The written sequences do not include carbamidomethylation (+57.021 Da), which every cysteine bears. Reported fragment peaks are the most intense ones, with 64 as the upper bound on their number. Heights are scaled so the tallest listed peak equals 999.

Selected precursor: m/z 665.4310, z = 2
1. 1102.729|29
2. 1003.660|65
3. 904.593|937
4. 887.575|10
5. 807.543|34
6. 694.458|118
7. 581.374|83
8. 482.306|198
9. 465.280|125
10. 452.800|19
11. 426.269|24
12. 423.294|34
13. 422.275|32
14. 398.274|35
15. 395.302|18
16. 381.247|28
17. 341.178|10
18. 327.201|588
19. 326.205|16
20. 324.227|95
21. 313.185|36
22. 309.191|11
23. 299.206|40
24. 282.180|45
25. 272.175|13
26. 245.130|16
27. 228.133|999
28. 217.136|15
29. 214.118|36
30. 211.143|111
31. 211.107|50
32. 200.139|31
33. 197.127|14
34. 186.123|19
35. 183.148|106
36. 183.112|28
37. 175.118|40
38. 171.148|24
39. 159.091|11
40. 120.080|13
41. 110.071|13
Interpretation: LNVVPIIVPPLR
Posterior probability: 99%
PTMs: none | Precursor error: -5.2 ppm | Explained intensity: 93% | Backbone bonds with an ion: 8 of 11 | Protein: Nitrogen assimilation regulatory protein NtrX (ntrX, A0A0K2G9K9) | Organism: Nitrospira moscoviensis | Order not fixed by the main ion series: L1-N2, P9-L11
Assigned peaks:
mz,ion
175.118,y1
482.306,y4
581.374,y5
694.458,y6
807.543,y7
904.593,y8
452.800,y8^2
1003.660,y9
1102.729,y10
228.133,b2
327.201,b3
426.269,b4
465.280,y4-17
887.575,y8-17
211.107,b2-17
309.191,b3-18
200.139,a2
299.206,a3
398.274,a4
183.148,internal-PI-28
186.123,internal-NV-28
197.127,internal-VP
211.143,internal-PI
214.118,internal-NV
313.185,internal-NVV
324.227,internal-PII
423.294,internal-VPII

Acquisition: The origin of the sample is Nitrospira moscoviensis. Conditions of this sample: run type: fraction series; strain: M-1; genome: NZ_CP011801.1; material: cells; medium: NOB mineral salts medium with nitrite; setting: membrane bioreactor, steady state; extract: soluble protein fraction, high pH reversed-phase fractionated; fraction: high pH fraction 8. The protease here was trypsin. Note that the instrument was Q Exactive.